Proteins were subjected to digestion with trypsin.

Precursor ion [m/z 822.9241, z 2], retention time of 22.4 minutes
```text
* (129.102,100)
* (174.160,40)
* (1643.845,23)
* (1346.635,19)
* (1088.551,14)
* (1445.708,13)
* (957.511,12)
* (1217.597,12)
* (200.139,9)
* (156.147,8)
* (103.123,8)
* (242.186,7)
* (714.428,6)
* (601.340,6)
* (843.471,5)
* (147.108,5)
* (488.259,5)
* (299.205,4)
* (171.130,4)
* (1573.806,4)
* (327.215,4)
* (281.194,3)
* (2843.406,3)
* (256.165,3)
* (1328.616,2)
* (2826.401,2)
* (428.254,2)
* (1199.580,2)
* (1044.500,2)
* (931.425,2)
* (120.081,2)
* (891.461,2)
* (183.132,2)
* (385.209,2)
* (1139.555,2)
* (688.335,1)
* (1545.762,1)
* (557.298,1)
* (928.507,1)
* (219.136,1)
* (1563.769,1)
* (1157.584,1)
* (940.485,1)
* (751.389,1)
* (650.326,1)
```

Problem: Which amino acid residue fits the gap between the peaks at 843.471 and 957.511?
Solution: That is a gap of 114.040, so it matches asparagine (N) (residue mass 114.043).

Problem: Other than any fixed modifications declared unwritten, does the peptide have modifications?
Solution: No reportable modification.

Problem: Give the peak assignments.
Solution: y4 = 488.259, y5 = 601.340, y6 = 714.428, y7 = 843.471, y8 = 957.511, y9 = 1088.551, y10 = 1217.597, y11 = 1346.635, y12 = 1445.708, y13 = 1573.806, b2 = 200.139, b3 = 299.205, b4 = 428.254, b5 = 557.298, b6 = 688.335, b8 = 931.425, b9 = 1044.500, b10 = 1157.584, y8-NH3 = 940.485, y10-H2O = 1199.580, y11-H2O = 1328.616, b3-H2O = 281.194

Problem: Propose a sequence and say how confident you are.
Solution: AKVEEMNEIINQAR
How sure: secure, 99%
Other possibilities: none found

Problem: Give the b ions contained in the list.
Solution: b2, b3, b4, b5, b6, b8, b9 and b10.